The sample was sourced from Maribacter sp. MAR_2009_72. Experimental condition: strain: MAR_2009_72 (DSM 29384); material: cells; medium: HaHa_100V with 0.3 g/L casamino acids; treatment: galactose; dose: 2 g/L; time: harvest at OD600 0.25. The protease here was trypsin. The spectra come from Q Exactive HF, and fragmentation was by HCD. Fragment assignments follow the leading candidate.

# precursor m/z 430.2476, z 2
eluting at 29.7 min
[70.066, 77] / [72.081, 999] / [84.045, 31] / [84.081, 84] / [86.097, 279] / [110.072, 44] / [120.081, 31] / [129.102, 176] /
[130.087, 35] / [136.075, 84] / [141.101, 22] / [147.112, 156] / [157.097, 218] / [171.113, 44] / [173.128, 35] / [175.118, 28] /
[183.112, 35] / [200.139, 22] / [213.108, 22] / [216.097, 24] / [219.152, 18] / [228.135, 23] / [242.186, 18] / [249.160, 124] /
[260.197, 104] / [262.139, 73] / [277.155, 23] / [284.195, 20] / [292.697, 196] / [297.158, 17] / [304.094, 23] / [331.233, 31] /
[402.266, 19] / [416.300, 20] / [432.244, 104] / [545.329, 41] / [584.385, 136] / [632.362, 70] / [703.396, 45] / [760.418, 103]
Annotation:
147.112  y1 +K
262.139  y2 +D
432.244  y4 +GI
545.329  y5 +L
632.362  y6 +S
703.396  y7 +A
760.418  y8 +G
157.097  b2 +VG
228.135  b3 +A
130.087  y1-17
297.158  b4-18
129.102  a2
200.139  a3
171.113  internal LG
216.097  internal GAS
284.195  internal LGI
72.081  V immonium
84.081  K-17 immonium
86.097  L/I immonium
Best candidate: VGASLGIDK
Probability: 0.99
Modifications: none
Molecular formula: C37H66N10O13
Calculated monoisotopic mass: 858.4811 Da
Precursor mass error: -0.5 ppm
Share of listed intensity explained: 69%
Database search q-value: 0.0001
Source protein: GMP synthase [glutamine-hydrolyzing] (guaA, A0ABY0U3A4)
Location: 372-380